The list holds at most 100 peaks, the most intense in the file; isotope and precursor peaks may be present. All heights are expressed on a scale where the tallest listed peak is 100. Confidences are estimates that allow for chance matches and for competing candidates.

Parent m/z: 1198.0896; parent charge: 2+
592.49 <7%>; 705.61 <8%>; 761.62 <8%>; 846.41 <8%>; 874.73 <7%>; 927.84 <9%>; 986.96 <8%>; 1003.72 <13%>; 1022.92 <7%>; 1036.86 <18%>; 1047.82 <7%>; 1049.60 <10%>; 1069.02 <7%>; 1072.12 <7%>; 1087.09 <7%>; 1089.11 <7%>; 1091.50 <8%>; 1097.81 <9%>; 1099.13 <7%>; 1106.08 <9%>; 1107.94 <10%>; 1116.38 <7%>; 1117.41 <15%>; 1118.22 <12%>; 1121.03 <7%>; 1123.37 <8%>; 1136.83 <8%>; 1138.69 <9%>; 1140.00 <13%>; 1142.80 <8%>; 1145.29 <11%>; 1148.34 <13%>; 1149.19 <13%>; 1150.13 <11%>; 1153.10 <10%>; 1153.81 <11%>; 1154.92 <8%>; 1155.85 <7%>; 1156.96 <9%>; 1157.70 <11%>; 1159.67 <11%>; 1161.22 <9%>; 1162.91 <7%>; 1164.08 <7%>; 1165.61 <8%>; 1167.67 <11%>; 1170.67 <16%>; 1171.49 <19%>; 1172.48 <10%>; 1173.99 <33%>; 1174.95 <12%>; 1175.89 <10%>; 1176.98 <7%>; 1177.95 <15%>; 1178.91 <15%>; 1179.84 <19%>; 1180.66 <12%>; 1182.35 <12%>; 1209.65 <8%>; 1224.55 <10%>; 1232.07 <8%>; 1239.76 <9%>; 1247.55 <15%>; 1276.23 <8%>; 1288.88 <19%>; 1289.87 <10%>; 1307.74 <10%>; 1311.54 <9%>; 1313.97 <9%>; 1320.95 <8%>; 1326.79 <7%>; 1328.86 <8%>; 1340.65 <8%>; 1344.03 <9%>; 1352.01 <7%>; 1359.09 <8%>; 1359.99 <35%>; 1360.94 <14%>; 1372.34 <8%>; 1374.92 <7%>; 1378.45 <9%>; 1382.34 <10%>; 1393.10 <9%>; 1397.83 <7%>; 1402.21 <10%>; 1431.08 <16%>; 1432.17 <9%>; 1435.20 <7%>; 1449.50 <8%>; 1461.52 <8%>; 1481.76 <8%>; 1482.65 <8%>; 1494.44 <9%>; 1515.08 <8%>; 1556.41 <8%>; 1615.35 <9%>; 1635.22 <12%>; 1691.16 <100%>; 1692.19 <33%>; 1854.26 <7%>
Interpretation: LAIEDYPYAADGLEIWDALEK
Reliability: high
Mods: none
Formula: C111H163N23O36
Calculated mass: 2394.1631 Da
Mass error: +0.6 ppm
Matched intensity: 36%
Backbone bonds with an ion: 9 of 20
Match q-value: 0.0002
Precursor neutral mass: 2394.165 Da
Order taken from the database: L1-D5, P7-Y8, G12-L13, W16-K21
Ions assigned: 761.62 = y6 | 874.73 = y7 | 1003.72 = y8 | 1173.99 = y10 | 1288.88 = y11 | 1359.99 = y12 | 1431.08 = y13 | 1691.16 = y15 | 846.41 = y15++ | 1854.26 = y16 | 927.84 = y16++ | 705.61 = b6 | 1036.86 = b9 | 1107.94 = b10 | 1393.10 = b13 | 1635.22 = b15 | 1156.96 = y10-NH3 | 1374.92 = b13-H2O | 1174.95 = y10 isotope | 1289.87 = y11 isotope | 1360.94 = y12 isotope | 1432.17 = y13 isotope | 1692.19 = y15 isotope

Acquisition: The sample originates from Selaginella moellendorffii. Native extract in Tris/NaCl/NP40 buffer; SEC or triple-column ion exchange (PolyWax, PolyWax, PolyCAT) HPLC fractionation; SP3 or ultrafiltration buffer exchange, reduction/alkylation, trypsin digest, C18 desalting; 75 min data-dependent LC-MS/MS on Orbitrap Fusion/Lumos. Sample conditions: run type: fraction series; material: green tissue; extract: native protein extract, size exclusion chromatography; fraction: SEC fraction 23. Proteins were digested with trypsin. Source instrument: Orbitrap Fusion Lumos. Fragment masses are of low resolution, good to about 0.5 m/z.